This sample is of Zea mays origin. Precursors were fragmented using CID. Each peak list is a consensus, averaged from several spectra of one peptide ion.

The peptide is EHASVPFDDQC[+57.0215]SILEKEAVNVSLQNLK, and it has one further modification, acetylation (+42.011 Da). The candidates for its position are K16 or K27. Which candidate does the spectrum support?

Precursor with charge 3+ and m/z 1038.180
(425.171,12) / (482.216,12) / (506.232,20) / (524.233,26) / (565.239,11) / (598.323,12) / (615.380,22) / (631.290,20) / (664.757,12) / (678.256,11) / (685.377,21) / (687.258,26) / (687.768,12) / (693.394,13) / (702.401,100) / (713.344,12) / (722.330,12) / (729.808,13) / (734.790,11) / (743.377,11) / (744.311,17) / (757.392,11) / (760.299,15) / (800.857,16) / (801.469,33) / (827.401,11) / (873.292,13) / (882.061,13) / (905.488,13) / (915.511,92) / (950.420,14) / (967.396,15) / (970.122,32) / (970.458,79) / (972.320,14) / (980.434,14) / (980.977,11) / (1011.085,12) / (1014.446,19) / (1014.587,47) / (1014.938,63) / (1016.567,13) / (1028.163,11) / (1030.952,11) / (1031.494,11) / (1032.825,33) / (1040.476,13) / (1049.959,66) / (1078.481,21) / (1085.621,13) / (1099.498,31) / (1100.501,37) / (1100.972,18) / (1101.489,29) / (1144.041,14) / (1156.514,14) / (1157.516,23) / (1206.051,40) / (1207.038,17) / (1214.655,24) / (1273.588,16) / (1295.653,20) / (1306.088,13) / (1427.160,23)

There is a fit between y(6) at 702.401, y(8) at 915.511 and b(18)^2 at 1049.959 and K16, and none between y(6) at 702.401, y(8) at 915.511 and b(18)^2 at 1049.959 and K27. K16 is the site: EHASVPFDDQC[+57.0215]SILEK[+42.0106]EAVNVSLQNLK.

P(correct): 99%
Ion assignments: 425.171 b(4); 506.232 b(5)-H2O; 524.233 b(5); 615.380 y(5); 678.256 b(12)-H2O^2; 685.377 y(6)-NH3; 687.258 b(12)^2; 687.768 b(12)^2 13C; 702.401 y(6); 734.790 b(13)-H2O^2; 757.392 y(13)^2; 801.469 y(7); 905.488 y(16)-NH3^2; 915.511 y(8); 1014.446 b(17)^2; 1014.587 y(9); 1049.959 b(18)^2; 1085.621 y(10); 1099.498 b(19)^2; 1156.514 b(20)^2; 1206.051 b(21)^2; 1214.655 y(11); 1306.088 b(23)^2; 1427.160 b(25)^2